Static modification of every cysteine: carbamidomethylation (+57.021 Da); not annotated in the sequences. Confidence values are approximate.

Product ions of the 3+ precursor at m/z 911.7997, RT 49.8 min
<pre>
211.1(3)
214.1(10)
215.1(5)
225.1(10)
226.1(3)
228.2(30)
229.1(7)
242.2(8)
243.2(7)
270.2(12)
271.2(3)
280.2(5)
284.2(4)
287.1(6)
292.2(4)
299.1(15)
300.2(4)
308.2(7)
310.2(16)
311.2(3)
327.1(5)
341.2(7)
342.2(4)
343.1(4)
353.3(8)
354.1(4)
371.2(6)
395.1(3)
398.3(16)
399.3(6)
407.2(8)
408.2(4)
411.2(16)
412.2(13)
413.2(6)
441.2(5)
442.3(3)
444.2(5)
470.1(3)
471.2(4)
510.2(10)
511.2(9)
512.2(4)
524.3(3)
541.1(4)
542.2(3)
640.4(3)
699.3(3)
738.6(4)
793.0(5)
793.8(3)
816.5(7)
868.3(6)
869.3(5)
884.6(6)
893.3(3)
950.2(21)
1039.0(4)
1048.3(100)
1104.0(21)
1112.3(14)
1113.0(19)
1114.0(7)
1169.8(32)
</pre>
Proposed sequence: VAVQIEPVYSGDSLRPSYFDVTYK
How sure: good, 90%
Elemental formula: C126H189N29O39 | Cleavages seen: 8 of 23 | From protein: Toxin YeeF (yeeF, O31506) | Position in protein: 629-652 | Taxon: Bacillus subtilis
Assigned peaks: a3 242.2, b3 270.2, y2-H2O 292.2, y2 310.2, b4 398.3, b4 isotope 399.3, y3 411.2, y4 510.2, b6 640.4, y12^2+ 738.6, y19^2+ 1112.3, b20^2+ 1113.0

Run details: Organism of origin: Bacillus subtilis subsp. subtilis NCIB 3610 = ATCC 6051 = DSM 10. Recorded for this sample: strain: NCIB 3610; material: pellicle biofilm cells; time: 32 h. Cleavage enzyme: trypsin. The fragments were produced by HCD. Expect fragment mass errors of up to 0.5 m/z.